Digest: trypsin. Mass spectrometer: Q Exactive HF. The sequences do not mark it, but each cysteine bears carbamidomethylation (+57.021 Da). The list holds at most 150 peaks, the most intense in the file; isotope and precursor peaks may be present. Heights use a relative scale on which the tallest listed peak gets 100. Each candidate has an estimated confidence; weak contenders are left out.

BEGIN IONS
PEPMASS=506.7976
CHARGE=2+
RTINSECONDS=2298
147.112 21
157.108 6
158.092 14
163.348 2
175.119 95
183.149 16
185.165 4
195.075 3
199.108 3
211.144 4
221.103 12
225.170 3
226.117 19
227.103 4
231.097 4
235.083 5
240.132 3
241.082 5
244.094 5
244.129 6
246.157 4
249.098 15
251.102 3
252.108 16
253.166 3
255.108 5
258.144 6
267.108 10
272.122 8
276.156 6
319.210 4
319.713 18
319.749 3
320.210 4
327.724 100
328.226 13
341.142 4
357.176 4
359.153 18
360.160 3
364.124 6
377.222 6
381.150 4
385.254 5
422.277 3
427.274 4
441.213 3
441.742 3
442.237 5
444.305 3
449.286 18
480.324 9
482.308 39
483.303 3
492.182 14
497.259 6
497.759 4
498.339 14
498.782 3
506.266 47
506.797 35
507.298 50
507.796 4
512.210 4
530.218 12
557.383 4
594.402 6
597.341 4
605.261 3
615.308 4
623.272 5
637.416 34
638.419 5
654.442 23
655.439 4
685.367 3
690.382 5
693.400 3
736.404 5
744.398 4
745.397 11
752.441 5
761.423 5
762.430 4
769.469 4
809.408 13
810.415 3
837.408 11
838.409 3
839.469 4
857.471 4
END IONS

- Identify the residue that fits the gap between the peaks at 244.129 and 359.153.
  A gap of 115.024 fits aspartate (D), residue mass 115.027.

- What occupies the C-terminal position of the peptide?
  R (arginine).

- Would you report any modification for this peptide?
  No, there is none to report.

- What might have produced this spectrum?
  DKDPILRR
Probability correct: 99%

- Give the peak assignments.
  175.12,y1
444.31,y3
557.38,y4
654.44,y5
327.72,y5++
769.47,y6
449.29,y7++
244.13,b2
359.15,b3
157.11,y1-H2O
158.09,y1-NH3
427.27,y3-NH3
637.42,y5-NH3
319.21,y5-NH3++
752.44,y6-NH3
226.12,b2-H2O
227.10,b2-NH3
341.14,b3-H2O
506.80,precursor++
183.15,internal PI-CO
211.14,internal PI
328.23,y5++ isotope
360.16,b3 isotope
638.42,y5-NH3 isotope
655.44,y5 isotope

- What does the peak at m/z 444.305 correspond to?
  At m/z 444.305: y3, corresponding to the last 3 residues (LRR), charge 1+.

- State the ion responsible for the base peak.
  m/z 327.724 is due to y5++, that is, the last 5 residues (PILRR), charge 2+.